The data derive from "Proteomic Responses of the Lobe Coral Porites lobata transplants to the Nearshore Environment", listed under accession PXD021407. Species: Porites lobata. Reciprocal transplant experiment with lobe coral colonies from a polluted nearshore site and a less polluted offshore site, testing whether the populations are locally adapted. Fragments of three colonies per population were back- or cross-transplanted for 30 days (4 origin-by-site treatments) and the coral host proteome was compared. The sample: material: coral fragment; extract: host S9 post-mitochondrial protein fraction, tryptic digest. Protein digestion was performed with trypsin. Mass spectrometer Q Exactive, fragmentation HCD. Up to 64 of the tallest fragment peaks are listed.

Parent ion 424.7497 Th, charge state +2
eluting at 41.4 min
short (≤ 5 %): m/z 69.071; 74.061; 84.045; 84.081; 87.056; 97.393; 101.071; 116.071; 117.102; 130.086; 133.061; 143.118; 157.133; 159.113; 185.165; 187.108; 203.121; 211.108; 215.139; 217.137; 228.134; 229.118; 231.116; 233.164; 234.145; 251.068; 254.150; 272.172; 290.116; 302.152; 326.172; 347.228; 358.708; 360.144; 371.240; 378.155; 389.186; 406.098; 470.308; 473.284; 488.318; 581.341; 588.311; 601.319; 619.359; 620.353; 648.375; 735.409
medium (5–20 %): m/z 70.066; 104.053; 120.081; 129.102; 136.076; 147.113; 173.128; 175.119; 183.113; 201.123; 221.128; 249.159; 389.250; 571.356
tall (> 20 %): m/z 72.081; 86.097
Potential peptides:
#1 ISAMVLSK	confident, 98%
Modified residues: none; Precursor mass error: +1.3 ppm; Explained intensity: 55%; Bond coverage: 5 of 7; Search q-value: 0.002; Precursor neutral mass: 847.485 Da; Order not shown by the fragments: A3-V5
Peaks accounted for:
ion	m/z
L/I immonium	86.097
V immonium	72.081
b2	201.123
M immonium	104.053
a2	173.128
b2-H2O	183.113
y1	147.113
y1-H2O	129.102
y7	735.409
y2	234.145
y3	347.228
y6	648.375
K-NH3 immonium	84.081
y1-NH3	130.086
internal MV-CO	203.121
internal SAM	290.116
internal MV	231.116
internal AMV	302.152
b3-H2O	254.150
internal SAMV	389.186
y4-NH3^2	215.139